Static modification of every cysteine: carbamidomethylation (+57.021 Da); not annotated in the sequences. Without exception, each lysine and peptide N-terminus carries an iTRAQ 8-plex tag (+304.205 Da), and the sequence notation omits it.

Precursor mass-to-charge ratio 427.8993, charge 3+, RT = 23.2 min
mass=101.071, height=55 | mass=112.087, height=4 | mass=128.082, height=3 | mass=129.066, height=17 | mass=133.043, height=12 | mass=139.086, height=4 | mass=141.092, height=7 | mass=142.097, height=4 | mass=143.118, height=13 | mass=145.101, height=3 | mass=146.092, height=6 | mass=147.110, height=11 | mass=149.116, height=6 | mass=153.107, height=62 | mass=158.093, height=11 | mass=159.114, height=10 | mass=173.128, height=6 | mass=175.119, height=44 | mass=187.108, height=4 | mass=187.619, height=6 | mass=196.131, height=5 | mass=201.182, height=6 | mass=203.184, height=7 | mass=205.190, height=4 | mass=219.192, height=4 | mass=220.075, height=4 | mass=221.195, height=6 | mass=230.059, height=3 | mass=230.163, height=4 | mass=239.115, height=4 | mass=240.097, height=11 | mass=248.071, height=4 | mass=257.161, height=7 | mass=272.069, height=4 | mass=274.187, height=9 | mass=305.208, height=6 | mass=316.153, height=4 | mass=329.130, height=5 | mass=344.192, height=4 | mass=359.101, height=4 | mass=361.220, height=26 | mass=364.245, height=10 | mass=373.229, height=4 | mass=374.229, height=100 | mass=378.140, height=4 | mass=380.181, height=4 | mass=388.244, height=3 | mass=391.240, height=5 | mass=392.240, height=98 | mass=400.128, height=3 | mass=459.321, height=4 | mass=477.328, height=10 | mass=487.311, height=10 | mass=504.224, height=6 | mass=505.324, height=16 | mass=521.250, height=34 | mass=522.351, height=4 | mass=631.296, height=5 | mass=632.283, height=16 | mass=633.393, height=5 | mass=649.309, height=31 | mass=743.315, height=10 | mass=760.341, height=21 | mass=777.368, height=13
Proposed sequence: SIQQCSVR [confident, 99%]
Theoretical neutral mass: 1280.6814 Da; Share of listed intensity explained: 42%; Cleavages seen: 6 of 7; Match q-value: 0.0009; Precursor neutral mass: 1280.676 Da
Marked peaks: 101.071 = imm(Q), 112.087 = imm(R-17), 133.043 = imm(C(cam)), 158.093 = y1-17, 159.114 = SV-28 internal, 175.119 = y1, 187.108 = SV internal, 220.075 = CS-28 internal, 230.059 = CS-18 internal, 248.071 = CS internal, 257.161 = y2-17, 274.187 = y2, 316.153 = y5-18^2+, 344.192 = y3-17, 361.220 = y3, 380.181 = y6-18^2+, 504.224 = y4-17, 505.324 = b2, 521.250 = y4, 631.296 = y5-18, 632.283 = y5-17, 633.393 = b3, 649.309 = y5, 760.341 = y6-17, 777.368 = y6

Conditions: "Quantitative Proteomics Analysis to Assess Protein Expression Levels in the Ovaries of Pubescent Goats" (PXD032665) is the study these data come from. Taxonomy: Capra hircus. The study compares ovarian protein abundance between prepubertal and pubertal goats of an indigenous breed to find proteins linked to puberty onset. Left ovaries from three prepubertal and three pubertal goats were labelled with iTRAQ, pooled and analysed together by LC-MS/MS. Sample details: strain: Anhui white goat; material: ovary; itraq mix: prepubertal and pubertal ovaries. Cleavage enzyme: trypsin. Instrument | Q Exactive HF.